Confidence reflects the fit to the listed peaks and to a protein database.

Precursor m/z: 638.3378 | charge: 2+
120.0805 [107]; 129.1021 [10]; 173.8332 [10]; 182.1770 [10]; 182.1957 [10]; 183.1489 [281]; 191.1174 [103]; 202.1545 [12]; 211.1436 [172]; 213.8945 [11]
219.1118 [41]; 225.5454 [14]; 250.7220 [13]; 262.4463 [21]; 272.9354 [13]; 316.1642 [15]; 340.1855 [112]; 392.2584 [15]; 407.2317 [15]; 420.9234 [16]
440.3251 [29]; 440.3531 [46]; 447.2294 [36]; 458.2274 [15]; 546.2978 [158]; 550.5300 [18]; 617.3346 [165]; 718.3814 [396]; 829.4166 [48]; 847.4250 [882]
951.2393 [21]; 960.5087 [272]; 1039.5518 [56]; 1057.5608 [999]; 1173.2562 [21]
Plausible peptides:
1. AFPIETAVSNAR (0.99)
Mods: none | Elemental formula: C56H90N16O18 | Share of listed intensity explained: 92% | Residues whose order the peaks leave open: A1-F2, S9-R12
Peak assignments:
120.0805 [107] imm F; 129.1021 [10] ?; 173.8332 [10] ?; 182.1770 [10] ?; 182.1957 [10] ?; 183.1489 [281] int PI-CO; 191.1174 [103] a2; 202.1545 [12] ?; 211.1436 [172] int PI; 213.8945 [11] ?
219.1118 [41] b2; 225.5454 [14] ?; 250.7220 [13] ?; 262.4463 [21] ?; 272.9354 [13] ?; 316.1642 [15] b3; 340.1855 [112] int PIE; 392.2584 [15] ?; 407.2317 [15] ?; 420.9234 [16] ?
440.3251 [29] ?; 440.3531 [46] ?; 447.2294 [36] y4; 458.2274 [15] ?; 546.2978 [158] y5; 550.5300 [18] ?; 617.3346 [165] y6; 718.3814 [396] y7; 829.4166 [48] y8-H2O; 847.4250 [882] y8
951.2393 [21] ?; 960.5087 [272] y9; 1039.5518 [56] y10-H2O; 1057.5608 [999] y10; 1173.2562 [21] ?

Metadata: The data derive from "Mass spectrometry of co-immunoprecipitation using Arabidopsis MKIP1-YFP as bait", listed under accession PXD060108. Sample source (organism): Arabidopsis thaliana. Co-immunoprecipitation with anti-YFP beads coupled to shotgun proteomics was used to identify proteins bound to the plastid protein MKIP1 in Arabidopsis lines expressing MKIP1-YFP, with untransformed wild-type (Col-0) plants as controls. Three independent experiments with multiple replicate plants were analysed separately. Sample details: strain: Col-0; extract: anti-YFP co-immunoprecipitate. The protein sample was treated with trypsin for digestion. Acquisition instrument: Q Exactive. Note that fragments of known charge are reported as if singly charged.